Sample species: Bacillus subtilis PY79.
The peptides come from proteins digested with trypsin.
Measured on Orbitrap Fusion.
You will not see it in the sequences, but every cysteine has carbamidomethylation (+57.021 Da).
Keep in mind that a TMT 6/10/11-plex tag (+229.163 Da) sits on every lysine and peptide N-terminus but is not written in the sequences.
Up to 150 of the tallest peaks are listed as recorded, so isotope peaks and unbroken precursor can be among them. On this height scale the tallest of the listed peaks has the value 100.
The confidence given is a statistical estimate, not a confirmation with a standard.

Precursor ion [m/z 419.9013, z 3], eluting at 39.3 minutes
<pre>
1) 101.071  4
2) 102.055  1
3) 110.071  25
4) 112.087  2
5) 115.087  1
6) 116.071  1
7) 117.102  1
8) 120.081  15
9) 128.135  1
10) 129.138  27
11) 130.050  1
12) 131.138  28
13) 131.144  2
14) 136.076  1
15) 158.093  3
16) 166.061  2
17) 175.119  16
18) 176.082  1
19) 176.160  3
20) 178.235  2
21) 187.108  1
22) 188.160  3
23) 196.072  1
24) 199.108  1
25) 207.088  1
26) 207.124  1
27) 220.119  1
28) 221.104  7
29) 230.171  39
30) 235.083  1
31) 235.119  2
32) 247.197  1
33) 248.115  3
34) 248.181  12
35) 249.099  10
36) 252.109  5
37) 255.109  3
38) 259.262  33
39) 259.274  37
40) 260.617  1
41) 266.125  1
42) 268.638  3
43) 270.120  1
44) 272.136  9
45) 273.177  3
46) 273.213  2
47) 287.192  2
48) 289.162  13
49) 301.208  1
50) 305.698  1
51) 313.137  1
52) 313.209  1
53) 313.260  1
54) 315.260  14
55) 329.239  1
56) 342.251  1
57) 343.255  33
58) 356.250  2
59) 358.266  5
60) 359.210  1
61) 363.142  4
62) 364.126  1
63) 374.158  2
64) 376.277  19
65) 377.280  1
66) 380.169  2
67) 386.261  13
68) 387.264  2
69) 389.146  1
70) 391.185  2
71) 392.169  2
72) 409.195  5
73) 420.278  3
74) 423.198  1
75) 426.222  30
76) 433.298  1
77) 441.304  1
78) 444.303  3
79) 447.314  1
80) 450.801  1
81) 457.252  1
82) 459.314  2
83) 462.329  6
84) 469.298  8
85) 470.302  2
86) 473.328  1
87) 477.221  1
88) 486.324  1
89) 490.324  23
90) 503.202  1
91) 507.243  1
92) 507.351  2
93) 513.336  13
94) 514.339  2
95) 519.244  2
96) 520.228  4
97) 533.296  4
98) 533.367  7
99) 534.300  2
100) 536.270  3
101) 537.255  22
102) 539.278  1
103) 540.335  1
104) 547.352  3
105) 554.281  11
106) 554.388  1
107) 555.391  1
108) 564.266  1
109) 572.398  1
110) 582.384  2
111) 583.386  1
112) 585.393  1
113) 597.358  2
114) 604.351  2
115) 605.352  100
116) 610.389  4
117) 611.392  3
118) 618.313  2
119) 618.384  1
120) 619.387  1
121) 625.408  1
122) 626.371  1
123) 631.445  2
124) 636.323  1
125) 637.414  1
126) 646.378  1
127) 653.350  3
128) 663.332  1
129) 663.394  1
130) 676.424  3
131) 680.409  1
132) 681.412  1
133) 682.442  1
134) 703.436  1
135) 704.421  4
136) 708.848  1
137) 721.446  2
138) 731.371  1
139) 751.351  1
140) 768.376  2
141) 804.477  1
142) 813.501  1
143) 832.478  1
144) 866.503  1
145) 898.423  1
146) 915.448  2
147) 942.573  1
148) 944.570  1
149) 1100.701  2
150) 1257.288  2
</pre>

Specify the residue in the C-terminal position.
Arginine, symbol R.

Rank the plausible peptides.
#1 LFDVQHNR 99%

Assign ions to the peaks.
175.12 y1+, 289.16 y2+, 426.22 y3+, 554.28 y4+, 653.35 y5+, 768.38 y6+, 915.45 y7+, 343.26 b1+, 490.32 b2+, 605.35 b3+, 704.42 b4+, 832.48 b5+, 158.09 y1-NH3+, 272.14 y2-NH3+, 409.20 y3-NH3+, 536.27 y4-H2O+, 537.26 y4-NH3+, 636.32 y5-NH3+, 751.35 y6-NH3+, 898.42 y7-NH3+, 315.26 a1+, 462.33 a2+, 676.42 a4+, 252.11 HN internal, 266.13 QH internal, 380.17 QHN internal, 101.07 Imm-Q, 110.07 Imm-H, 112.09 Imm-R-NH3, 120.08 Imm-F, 230.17 tag ion, 128.14 reporter, 129.14 reporter, 131.14 reporter, 131.14 reporter

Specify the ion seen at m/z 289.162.
At m/z 289.162 the ion is y2+, which denotes the last 2 residues (NR), charge 1+.